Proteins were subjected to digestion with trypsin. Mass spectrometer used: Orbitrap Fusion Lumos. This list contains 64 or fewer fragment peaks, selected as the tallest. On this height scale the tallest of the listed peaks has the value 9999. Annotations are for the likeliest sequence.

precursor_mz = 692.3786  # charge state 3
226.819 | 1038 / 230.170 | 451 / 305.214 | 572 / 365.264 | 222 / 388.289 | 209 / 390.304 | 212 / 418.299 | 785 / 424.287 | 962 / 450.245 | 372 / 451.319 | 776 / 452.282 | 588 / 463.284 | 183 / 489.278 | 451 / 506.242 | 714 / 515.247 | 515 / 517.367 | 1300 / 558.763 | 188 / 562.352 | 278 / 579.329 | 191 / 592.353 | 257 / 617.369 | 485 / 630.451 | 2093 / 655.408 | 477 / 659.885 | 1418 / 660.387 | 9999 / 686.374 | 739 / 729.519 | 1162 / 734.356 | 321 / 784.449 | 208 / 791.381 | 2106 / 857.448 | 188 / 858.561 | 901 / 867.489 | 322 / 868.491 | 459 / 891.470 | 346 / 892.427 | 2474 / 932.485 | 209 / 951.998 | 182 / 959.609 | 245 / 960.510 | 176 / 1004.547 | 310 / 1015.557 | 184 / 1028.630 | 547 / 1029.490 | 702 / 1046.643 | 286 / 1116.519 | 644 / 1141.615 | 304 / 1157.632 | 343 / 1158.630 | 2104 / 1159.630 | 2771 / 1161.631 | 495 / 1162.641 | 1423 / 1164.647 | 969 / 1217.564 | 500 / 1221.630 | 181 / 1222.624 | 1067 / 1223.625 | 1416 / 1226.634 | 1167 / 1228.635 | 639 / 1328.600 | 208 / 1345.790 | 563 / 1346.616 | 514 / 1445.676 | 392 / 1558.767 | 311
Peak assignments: {"489.278": "y5", "734.356": "y7", "791.381": "y8", "892.427": "y9", "1029.490": "y10", "515.247": "y10^2+", "1116.519": "y11", "558.763": "y11^2+", "1217.564": "y12", "1346.616": "y13", "1445.676": "y14", "1558.767": "y15", "418.299": "b1", "517.367": "b2", "630.451": "b3", "729.519": "b4", "858.561": "b5", "959.609": "b6", "1046.643": "b7", "592.353": "b8^2+", "506.242": "y10-H2O^2+", "1328.600": "y13-H2O", "1028.630": "b7-H2O", "857.448": "b14-NH3^2+", "390.304": "a1", "686.374": "parent-H2O^3+", "305.214": "tag ion"}
Best hit: (tmtpro)-IVLVETSHTGNMGSVAR
Posterior probability: 0.99
Chemical formula: C82[13C]7H152N24[15N]2O28S
Theoretical neutral mass: 2074.1166 Da
Error: -1.2 ppm
Intensity explained: 37%
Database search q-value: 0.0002
Precursor neutral mass: 2074.114 Da
Order not fixed by the main ion series: N11-M12, G13-R17